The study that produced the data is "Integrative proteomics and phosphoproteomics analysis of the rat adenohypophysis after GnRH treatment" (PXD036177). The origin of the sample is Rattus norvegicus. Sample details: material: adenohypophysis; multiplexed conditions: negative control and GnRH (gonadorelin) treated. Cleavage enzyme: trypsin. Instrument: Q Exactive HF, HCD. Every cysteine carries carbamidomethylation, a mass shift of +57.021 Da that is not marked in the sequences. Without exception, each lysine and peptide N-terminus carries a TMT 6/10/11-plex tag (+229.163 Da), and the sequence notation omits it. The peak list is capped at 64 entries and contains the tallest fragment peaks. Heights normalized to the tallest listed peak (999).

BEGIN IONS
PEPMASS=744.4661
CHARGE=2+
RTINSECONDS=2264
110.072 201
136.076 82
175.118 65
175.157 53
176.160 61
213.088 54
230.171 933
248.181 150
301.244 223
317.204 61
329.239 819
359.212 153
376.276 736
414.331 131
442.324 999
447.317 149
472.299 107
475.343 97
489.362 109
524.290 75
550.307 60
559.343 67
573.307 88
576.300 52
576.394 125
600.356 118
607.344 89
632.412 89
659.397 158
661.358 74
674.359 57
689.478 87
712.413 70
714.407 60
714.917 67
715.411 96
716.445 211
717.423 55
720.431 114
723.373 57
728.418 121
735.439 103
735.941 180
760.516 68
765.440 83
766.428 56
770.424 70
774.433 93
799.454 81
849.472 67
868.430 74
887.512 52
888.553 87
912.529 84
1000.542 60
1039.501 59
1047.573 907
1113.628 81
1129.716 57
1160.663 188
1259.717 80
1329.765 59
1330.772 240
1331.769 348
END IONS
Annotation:
mz,ion
376.276,y1+
475.343,y2+
576.394,y3+
689.478,y4+
760.516,y5+
1129.716,y8+
359.212,b1+
472.299,b2+
600.356,b3+
728.418,b4+
799.454,b5+
912.529,b6+
230.171,cleaved tag
Putative peptide: ELQQALTVK (0.99)
Modified residues: only the fixed ones | Elemental formula: C61[13C]8H120N14[15N]2O19 | Calculated monoisotopic mass: 1486.9125 Da | Precursor error: +3.5 ppm | Explained intensity: 27% | Protein's organism: Rattus norvegicus | Precursor neutral mass: 1486.918 Da | Order taken from the database: none